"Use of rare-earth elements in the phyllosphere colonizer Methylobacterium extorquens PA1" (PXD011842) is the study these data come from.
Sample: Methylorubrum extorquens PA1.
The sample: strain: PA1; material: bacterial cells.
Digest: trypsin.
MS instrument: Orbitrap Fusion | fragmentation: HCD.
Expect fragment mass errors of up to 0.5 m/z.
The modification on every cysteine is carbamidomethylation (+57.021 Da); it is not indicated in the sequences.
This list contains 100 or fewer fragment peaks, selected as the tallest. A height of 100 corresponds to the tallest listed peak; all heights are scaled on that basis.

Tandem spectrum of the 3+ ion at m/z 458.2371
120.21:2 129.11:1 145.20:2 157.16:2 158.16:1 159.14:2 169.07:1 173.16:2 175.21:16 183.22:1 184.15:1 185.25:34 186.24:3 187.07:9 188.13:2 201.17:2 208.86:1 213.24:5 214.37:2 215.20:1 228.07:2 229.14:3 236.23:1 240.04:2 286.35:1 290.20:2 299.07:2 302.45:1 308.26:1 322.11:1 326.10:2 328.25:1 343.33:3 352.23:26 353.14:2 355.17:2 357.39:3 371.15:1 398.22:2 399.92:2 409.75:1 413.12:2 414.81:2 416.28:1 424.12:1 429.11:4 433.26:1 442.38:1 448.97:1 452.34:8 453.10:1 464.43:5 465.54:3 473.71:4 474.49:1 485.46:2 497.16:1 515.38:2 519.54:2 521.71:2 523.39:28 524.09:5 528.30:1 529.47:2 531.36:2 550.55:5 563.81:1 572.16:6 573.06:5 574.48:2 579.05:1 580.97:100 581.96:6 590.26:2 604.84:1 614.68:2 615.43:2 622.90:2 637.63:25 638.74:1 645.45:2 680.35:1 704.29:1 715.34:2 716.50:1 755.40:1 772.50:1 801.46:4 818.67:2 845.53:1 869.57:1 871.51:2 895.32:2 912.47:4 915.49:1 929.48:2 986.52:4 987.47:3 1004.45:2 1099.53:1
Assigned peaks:
| m/z | ion |
|---|---|
| 175.21 | y1 |
| 352.23 | y5^2 |
| 473.71 | y7^2 |
| 523.39 | y8^2 |
| 580.97 | y9^2 |
| 637.63 | y10^2 |
| 213.24 | b2 |
| 464.43 | b8^2 |
| 157.16 | y1-H2O |
| 801.46 | y6-NH3 |
| 929.48 | y7-NH3 |
| 185.25 | a2 |
| 452.34 | p-H2O^3 |
| 159.14 | imm. W |
Ranked matches:
1. VIDVQDAWRDR: 0.99
PTMs: none
Formula: C59H93N19O19
Calculated mass: 1371.6895 Da
Precursor mass error: -0.0 ppm
Intensity explained: 60%
Bonds covered: 7 of 10
From protein: Acetyl-coenzyme A synthetase (acsA, A9W5V0)
Protein positions: 5-15
Residues whose order the peaks leave open: Q5-D6, A7-W8, R9-D10